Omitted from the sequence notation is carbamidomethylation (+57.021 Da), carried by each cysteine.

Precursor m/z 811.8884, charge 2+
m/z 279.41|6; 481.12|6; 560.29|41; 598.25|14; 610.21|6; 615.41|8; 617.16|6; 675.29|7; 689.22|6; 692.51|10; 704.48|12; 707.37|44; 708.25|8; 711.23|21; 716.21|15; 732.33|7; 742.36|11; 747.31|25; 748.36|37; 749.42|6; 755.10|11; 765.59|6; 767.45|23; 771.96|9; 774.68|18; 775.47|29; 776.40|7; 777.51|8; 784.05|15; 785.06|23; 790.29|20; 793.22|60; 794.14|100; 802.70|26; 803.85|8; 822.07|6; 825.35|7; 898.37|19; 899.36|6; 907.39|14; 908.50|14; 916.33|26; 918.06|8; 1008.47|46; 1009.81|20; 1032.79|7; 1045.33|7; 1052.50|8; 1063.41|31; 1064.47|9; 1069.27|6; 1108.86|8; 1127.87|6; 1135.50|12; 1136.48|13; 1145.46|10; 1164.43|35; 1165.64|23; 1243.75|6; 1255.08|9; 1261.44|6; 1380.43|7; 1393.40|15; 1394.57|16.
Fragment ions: {"y5": 560.29, "y6 +M(ox)": 707.37, "y8 +TV": 907.39, "y9 +T": 1008.47, "y11 +GV": 1164.43, "y13^2 +GQ": 675.29, "b7": 615.41, "b8 +T": 716.21, "b10 +TV": 916.33, "b11 +M(ox)": 1063.41, "b13 +PT": 1261.44, "y6-18": 689.22, "b7-17": 598.25, "b10-18": 898.37, "b11-18": 1045.33, "parent-18^2": 802.70, "y6 M+1": 708.25, "b11 M+1": 1064.47}
Interpretation: DSAGQGVTTVM(ox)PTSQK
How sure: 99%
Competing matches: none close
Modified residues: oxidation on M11 | Monoisotopic mass: 1621.7618 Da | Precursor mass error: +0.3 ppm | Share of listed intensity explained: 34% | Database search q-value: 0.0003 | Protein match: methylmalonate-semialdehyde dehydrogenase (CoA acylating) (KP509_19G023700, A0A8T2SKJ3) | Protein positions: 539-554 | Precursor neutral mass: 1621.762 Da | Order taken from the database: D1-A3, G4-Q5, G6-V7, T9-V10, P12-T13, S14-K16

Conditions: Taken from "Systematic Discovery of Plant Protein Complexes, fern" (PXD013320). Species: Ceratopteris richardii. The proteins were cleaved with trypsin. Instrument of acquisition: Orbitrap Fusion. Fragment masses are of low resolution, good to about 0.5 m/z.